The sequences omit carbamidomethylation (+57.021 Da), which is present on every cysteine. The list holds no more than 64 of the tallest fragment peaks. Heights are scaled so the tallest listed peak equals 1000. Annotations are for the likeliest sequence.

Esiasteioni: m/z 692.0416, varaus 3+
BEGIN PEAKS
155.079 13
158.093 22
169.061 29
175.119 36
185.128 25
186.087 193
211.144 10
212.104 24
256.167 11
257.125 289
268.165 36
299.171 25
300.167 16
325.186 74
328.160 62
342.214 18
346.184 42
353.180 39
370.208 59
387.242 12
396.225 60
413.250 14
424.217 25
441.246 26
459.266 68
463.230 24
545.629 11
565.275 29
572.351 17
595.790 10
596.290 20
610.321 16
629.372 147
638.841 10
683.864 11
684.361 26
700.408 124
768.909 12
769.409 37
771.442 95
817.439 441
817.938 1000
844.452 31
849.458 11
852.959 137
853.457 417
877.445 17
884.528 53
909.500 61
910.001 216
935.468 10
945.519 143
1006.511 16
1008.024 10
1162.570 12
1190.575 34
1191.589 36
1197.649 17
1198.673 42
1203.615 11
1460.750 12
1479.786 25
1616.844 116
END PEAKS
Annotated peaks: 175.119 -> y(1); 346.184 -> y(3); 459.266 -> y(4); 572.351 -> y(5); 629.372 -> y(6); 700.408 -> y(7); 771.442 -> y(8); 884.528 -> y(9); 610.321 -> y(12)^2; 683.864 -> y(13)^2; 1479.786 -> y(14); 768.909 -> y(15)^2; 817.439 -> y(16)^2; 852.959 -> y(17)^2; 909.500 -> y(18)^2; 186.087 -> b(2); 257.125 -> b(3); 370.208 -> b(4); 441.246 -> b(5); 1190.575 -> b(12); 1616.844 -> y(16)-NH3; 844.452 -> y(17)-NH3^2; 169.061 -> b(2)-NH3; 353.180 -> b(4)-NH3; 424.217 -> b(5)-NH3; 158.093 -> a(2); 342.214 -> a(4); 413.250 -> a(5); 185.128 -> AL internal; 256.167 -> ALA internal; 268.165 -> PGL internal; 299.171 -> NAL internal
Proposed sequence: ANALAPGLFPSELAAGLIGNR with a sodium ion in place of a proton (+21.982 Da) (unlocalised), probability 90%
Species: Sordaria macrospora
Observed mass: 2073.103 Da

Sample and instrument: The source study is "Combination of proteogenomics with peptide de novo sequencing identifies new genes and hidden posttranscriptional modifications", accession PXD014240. The sample was taken from Sordaria macrospora. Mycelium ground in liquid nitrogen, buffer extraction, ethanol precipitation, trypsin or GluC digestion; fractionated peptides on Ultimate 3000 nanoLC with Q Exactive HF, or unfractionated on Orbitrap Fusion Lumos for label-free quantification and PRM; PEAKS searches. Recorded for this sample: strain: R19027 (wild type); genotype: wild type; genome: PRJNA391581; material: mycelium; time: 7 days; medium: BMM liquid medium; method: trypsin digestion, pH 8. The peptides come from proteins digested with trypsin.